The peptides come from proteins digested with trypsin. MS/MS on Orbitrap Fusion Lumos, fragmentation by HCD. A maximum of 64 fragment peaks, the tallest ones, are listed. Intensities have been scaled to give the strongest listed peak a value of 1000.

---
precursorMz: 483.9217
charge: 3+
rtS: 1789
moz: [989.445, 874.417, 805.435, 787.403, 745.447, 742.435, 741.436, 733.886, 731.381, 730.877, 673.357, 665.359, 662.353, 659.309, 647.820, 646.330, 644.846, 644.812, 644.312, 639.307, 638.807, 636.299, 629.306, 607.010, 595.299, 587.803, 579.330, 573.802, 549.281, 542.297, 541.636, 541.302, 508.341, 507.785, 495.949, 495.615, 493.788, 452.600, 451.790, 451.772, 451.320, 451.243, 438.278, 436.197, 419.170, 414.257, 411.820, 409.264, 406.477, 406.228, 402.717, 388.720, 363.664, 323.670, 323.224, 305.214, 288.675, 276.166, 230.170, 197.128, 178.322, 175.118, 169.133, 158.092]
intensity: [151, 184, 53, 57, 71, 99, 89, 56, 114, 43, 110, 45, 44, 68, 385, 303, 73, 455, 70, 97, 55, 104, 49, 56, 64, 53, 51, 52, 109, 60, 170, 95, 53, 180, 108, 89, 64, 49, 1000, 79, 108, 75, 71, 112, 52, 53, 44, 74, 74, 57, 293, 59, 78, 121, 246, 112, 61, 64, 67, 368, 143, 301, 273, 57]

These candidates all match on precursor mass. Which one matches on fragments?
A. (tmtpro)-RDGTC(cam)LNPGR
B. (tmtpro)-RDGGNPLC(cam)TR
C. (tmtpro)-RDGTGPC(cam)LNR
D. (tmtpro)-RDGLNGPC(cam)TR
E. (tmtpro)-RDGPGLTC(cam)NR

B fits best. In terms of matched b and y ions, the counts are 4 for A, 13 for B, 4 for C, 8 for D and 4 for E.

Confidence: 99%
Assignments: 646.330 y5 | 175.118 y1 | 402.717 b5++ | 874.417 y8 | 507.785 b7++ | 989.445 y9 | 323.670 y5++ | 436.197 y3 | 305.214 whole tag | 673.357 b4-NH3 | 549.281 y4 | 451.243 b6++ | 276.166 y2 | 288.675 b2++ | 158.092 y1-NH3 | 787.403 b5-NH3 | 587.803 b8++ | 419.170 y3-NH3 | 629.306 y5-NH3